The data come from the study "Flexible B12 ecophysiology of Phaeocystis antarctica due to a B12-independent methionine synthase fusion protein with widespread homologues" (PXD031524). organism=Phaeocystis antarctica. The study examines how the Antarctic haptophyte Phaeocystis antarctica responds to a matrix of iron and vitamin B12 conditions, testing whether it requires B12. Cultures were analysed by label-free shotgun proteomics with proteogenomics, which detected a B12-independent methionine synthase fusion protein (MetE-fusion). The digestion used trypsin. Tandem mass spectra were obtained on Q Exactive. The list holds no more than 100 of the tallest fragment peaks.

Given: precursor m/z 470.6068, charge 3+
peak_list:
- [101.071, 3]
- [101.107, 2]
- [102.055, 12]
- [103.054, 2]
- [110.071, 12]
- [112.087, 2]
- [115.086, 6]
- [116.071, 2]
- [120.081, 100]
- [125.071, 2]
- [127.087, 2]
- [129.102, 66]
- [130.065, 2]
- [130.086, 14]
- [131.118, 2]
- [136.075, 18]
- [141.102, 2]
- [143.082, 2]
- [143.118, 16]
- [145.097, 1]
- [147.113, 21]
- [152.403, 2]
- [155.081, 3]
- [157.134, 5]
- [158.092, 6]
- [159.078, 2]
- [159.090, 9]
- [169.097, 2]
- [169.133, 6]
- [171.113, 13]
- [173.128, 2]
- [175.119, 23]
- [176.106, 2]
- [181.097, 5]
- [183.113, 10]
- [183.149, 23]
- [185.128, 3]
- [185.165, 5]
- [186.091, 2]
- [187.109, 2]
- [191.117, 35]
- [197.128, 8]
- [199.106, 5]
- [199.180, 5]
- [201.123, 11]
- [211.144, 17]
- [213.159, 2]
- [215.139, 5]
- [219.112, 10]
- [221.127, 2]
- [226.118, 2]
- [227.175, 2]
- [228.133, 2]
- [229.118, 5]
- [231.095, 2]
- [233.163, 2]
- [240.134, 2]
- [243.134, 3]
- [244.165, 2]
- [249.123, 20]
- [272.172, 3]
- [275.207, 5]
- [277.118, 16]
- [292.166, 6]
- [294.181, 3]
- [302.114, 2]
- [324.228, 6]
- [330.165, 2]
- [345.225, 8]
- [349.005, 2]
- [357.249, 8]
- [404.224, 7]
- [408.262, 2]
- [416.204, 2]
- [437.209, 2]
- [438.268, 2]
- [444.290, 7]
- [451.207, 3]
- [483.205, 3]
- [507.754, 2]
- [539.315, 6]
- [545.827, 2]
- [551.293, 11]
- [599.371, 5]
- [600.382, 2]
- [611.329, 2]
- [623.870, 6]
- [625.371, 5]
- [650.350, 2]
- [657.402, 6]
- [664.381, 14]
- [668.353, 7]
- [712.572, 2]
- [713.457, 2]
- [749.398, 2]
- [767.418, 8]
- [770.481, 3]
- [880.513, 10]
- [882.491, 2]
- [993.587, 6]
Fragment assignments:
ion	m/z
immonium K	101.11
immonium E	102.06
immonium F	120.08
y(1)-18	129.10
y(1)-17	130.09
immonium Y	136.08
y(1)	147.11
a(2)	191.12
b(2)	219.11
y(2)	275.21
a(3)	292.17
internal-PLL	324.23
internal-VET	330.17
y(3)	438.27
y(4)	539.32
y(9)^2	545.83
b(6)-18	625.37
y(5)-18	650.35
y(5)	668.35
y(6)	767.42
y(7)	880.51
y(8)	993.59
First choice: AFTPLLVETYKK, probability 99%
Modifications: none | Theoretical neutral mass: 1408.7966 Da | Precursor error: +1.4 ppm | Explained intensity: 46% | Bonds covered: 10 of 11 | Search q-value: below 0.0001 | Order taken from the database: A1-F2